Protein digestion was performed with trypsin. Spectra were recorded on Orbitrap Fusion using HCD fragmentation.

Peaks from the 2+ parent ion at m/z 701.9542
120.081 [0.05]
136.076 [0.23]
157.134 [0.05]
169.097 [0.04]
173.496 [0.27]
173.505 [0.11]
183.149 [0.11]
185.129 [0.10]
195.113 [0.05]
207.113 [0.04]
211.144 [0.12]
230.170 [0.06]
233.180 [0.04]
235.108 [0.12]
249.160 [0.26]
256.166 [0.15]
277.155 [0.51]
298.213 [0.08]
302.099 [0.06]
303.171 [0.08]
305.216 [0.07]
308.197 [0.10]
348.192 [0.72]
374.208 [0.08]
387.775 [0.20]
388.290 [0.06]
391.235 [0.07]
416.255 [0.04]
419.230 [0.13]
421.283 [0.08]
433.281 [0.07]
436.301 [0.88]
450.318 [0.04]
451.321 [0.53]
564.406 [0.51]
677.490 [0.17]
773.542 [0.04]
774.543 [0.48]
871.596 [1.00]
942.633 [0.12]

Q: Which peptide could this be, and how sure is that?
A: YLAIAPPIIK[TMTpro] (0.99)

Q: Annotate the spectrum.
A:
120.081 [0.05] [unknown]
136.076 [0.23] [Y immonium]
157.134 [0.05] [int LA-28]
169.097 [0.04] [int AP]
173.496 [0.27] [unknown]
173.505 [0.11] [unknown]
183.149 [0.11] [int PI-28]
185.129 [0.10] [int LA]
195.113 [0.05] [int PP]
207.113 [0.04] [unknown]
211.144 [0.12] [int PI]
230.170 [0.06] [unknown]
233.180 [0.04] [unknown]
235.108 [0.12] [unknown]
249.160 [0.26] [a2]
256.166 [0.15] [int AIA]
277.155 [0.51] [b2]
298.213 [0.08] [int LAI]
302.099 [0.06] [unknown]
303.171 [0.08] [unknown]
305.216 [0.07] [intact tag]
308.197 [0.10] [int PPI]
348.192 [0.72] [b3]
374.208 [0.08] [unknown]
387.775 [0.20] [unknown]
388.290 [0.06] [unknown]
391.235 [0.07] [unknown]
416.255 [0.04] [unknown]
419.230 [0.13] [unknown]
421.283 [0.08] [int PPII]
433.281 [0.07] [unknown]
436.301 [0.88] [y5^2]
450.318 [0.04] [unknown]
451.321 [0.53] [y1]
564.406 [0.51] [y2]
677.490 [0.17] [y3]
773.542 [0.04] [unknown]
774.543 [0.48] [y4]
871.596 [1.00] [y5]
942.633 [0.12] [y6]

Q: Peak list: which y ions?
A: y1, y2, y3, y4, y5 and y6.